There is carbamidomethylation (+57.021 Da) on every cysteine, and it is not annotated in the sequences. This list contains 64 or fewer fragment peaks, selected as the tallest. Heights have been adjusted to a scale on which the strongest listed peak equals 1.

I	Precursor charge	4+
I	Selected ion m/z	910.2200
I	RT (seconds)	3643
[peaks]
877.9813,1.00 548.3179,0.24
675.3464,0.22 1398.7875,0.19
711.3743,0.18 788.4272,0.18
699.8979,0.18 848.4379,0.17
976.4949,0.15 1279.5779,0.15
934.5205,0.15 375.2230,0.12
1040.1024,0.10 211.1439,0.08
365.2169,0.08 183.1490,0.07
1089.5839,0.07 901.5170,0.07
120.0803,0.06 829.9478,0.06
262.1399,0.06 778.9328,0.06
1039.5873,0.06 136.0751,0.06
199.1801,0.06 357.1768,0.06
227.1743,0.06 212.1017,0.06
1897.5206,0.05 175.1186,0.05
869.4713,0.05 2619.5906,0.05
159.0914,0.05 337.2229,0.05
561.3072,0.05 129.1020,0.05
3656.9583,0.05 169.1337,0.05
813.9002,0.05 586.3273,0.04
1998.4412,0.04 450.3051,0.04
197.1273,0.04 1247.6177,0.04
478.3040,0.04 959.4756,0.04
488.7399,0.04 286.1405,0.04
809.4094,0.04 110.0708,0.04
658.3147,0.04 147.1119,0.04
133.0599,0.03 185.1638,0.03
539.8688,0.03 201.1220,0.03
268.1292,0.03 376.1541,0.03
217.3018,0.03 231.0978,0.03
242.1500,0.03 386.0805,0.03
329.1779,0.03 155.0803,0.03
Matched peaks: 175.1186 y1 +R; 548.3179 y4 +PLY; 711.3743 y5 +Y; 848.4379 y6 +H; 976.4949 y7 +Q; 1089.5839 y8 +L; 1398.7875 y11 +PVL; 699.8979 y11²⁺; 778.9328 y13²⁺ +SA; 877.9813 y15²⁺ +PT; 934.5205 y16²⁺ +L; 1039.5873 y18²⁺ +PL; 268.1292 b6³⁺; 959.4756 y7-NH3; 869.4713 y15-NH3²⁺; 155.0803 int GP; 169.1337 int PV-CO; 183.1490 int PL-CO; 197.1273 int PV; 199.1801 int LL-CO; 211.1439 int PL; 212.1017 int GPG; 227.1743 int LL; 242.1500 int LQ; 286.1405 int PTS; 357.1768 int PTSA; 365.2169 int PGPL; 478.3040 int PGPLL; 110.0708 H immonium; 136.0751 Y immonium
Top candidate: (ac)-CSREARGSSRCGPGPLLPTSAPVLLQHYPLYR
Match confidence: 90%
Formula: C158H253N49O46S2 | Error: +2.8 ppm | Explained intensity: 62% | Bond coverage: 12 of 31 | Source protein: Metallophosphoesterase 1 (MPPE1, Q53F39) | Residues the ladder does not order: C1-R6, G7-G14, P15-L16, P18-T19, S20-A21, P22-L24, P29-Y31

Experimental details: The specimen is from Homo sapiens. These are HCD spectra.